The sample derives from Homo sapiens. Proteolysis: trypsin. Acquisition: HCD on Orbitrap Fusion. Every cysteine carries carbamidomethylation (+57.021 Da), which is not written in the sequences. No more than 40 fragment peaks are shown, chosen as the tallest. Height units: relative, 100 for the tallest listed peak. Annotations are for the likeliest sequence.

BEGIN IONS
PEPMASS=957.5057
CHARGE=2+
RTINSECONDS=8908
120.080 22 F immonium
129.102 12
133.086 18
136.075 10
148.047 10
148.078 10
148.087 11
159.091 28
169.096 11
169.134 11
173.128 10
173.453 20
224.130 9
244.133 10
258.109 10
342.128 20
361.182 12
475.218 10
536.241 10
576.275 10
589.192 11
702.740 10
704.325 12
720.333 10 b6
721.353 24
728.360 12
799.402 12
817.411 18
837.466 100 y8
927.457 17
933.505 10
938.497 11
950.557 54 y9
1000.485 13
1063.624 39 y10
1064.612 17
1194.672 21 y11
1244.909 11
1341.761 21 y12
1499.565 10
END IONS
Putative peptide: LAMQEFMILPVGAANFR(+6) - good, 90%
Modified residues: a heavy SILAC label on R17
Elemental formula: C81[13C]6H138N22O22S2
Precursor mass error: -1.6 ppm
Bonds covered: 5 of 16
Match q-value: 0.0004
Organism: Homo sapiens